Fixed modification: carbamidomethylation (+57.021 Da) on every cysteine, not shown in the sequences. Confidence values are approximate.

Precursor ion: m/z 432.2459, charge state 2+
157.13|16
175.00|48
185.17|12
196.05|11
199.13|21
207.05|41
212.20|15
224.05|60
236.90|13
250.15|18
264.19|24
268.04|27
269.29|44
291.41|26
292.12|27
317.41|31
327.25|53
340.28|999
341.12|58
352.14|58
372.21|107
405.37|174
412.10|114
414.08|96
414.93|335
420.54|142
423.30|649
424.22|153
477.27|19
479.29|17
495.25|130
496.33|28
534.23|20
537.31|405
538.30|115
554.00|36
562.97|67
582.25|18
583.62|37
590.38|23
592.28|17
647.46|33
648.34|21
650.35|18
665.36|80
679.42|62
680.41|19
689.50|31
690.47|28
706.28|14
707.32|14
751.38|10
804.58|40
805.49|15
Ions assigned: 175.00 [y1], 199.13 [b1], 269.29 [y5++], 327.25 [b2], 352.14 [y3-NH3], 423.30 [precursor-H2O++], 424.22 [b3], 495.25 [b4], 496.33 [b4 iso1], 537.31 [y5], 538.30 [y5 iso1], 592.28 [b5], 665.36 [y6], 689.50 [b6]
Suggested sequence: (ac)-RQPAPPR
Assignment confidence: good, 85%
Could also be: something unlisted [speculative, 15%]
Modified residues: acetylation on the N-terminus | Formula: C37H62N14O10 | Monoisotopic mass: 862.4773 Da | Mass error: -0.1 ppm | Bonds covered: 6 of 6 | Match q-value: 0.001 | Source protein: Large ribosomal subunit protein eL21 (RPL21, P46778) | Location: 130-136 | Measured neutral mass: 862.477 Da | Order not shown by the fragments: none

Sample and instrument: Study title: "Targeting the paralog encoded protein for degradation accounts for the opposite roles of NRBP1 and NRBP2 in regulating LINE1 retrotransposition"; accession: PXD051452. Sample origin: Homo sapiens. Enzyme used for proteolysis: trypsin. The fragment scans are low resolution (about ±0.5 m/z).